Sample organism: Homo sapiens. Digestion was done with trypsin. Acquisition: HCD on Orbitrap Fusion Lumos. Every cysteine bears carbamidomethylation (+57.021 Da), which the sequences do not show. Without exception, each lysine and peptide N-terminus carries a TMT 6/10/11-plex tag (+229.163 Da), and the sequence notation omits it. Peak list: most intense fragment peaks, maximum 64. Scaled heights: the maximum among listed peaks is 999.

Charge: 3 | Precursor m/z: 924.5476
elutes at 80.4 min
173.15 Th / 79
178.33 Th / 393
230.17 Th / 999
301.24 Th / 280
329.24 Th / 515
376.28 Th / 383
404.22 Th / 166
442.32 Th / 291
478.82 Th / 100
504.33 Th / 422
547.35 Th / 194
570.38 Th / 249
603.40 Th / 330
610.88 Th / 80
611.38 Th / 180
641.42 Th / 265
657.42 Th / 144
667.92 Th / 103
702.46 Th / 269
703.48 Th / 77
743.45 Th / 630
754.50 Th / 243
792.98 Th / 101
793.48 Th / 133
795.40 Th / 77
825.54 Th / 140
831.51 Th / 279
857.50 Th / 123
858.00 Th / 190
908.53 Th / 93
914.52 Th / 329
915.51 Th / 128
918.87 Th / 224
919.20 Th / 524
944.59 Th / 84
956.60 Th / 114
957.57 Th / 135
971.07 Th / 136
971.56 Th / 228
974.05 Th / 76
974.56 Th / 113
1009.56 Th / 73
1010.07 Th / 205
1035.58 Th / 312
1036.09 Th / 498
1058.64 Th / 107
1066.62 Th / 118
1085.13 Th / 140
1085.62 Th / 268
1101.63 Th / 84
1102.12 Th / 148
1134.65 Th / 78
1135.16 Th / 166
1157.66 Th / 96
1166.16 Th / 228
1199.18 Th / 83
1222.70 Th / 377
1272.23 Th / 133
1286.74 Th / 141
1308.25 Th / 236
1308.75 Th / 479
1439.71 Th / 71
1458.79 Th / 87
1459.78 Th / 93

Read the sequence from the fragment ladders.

The uncharged mass of the precursor at m/z 924.5476 (3+) is 2770.621 Da.

With water plus a proton (19.018) as the starting point, the y ladder from the C-terminus reads:
y1 376.28: +357.26 = K(+229.16)
y2 504.33: +128.05 = Q
y3 603.40: +99.07 = V
y4 702.46: +99.06 = V
y5 831.51: +129.05 = E
y6 944.59: +113.08 = L/I
y7 1058.64: +114.05 = N
y9 1286.74: +228.10 = a mass that would fit D + L/I, or E + V, or M + P, or N + N
y11 1458.79: +172.05 = a mass that would fit D + G
Last y ion to whole peptide (MH+): 1312.84 = an unresolved gap

With a proton (1.007) as the starting point, the b ladder from the N-terminus reads:
b1 329.24: +328.23 = V with the terminal +229.16
b2 442.32: +113.08 = L/I
b3 570.38: +128.06 = Q
b4 641.42: +71.04 = A
b5 754.50: +113.08 = L/I
b6 825.54: +71.04 = A

Joining the ladders at b 825.54 and y 1458.79: 488.31 = a mass that would fit K(+229.16) + M

These singly charged ions give only part of the sequence: VLQALA(488.31 Da)(172.05 Da)(228.10 Da)NLEVVQK. Any L could be I.

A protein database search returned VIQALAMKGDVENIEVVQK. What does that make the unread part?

MK(tmt) accounts for the 488.31 gap (calc. 488.298).
GD accounts for the 172.05 gap (calc. 172.048).
VE accounts for the 228.10 gap (calc. 228.111).
Its calculated mass is 2770.624 Da, and the precursor gives 2770.621.

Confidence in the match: confident, 99%
Marked peaks: 230.17 = intact tag, 301.24 = a1, 329.24 = b1, 376.28 = y1, 442.32 = b2, 504.33 = y2, 570.38 = b3, 603.40 = y3, 641.42 = b4, 657.42 = b8++, 702.46 = y4, 743.45 = b10++, 754.50 = b5, 792.98 = b11++, 793.48 = b11++ isotope, 825.54 = b6, 831.51 = y5, 857.50 = b12++, 858.00 = b12++ isotope, 908.53 = y12++, 914.52 = b13++, 918.87 = prec-NH3+++, 919.20 = prec-NH3+++ isotope, 944.59 = y6, 971.07 = b14++, 971.56 = b14++ isotope, 974.05 = y13++, 974.56 = y13++ isotope, 1009.56 = y14++, 1035.58 = b15++, 1036.09 = b15++ isotope, 1058.64 = y7, 1085.13 = b16++, 1085.62 = b16++ isotope, 1101.63 = y16++, 1102.12 = y16++ isotope, 1134.65 = b17++, 1135.16 = b17++ isotope, 1286.74 = y9, 1458.79 = y11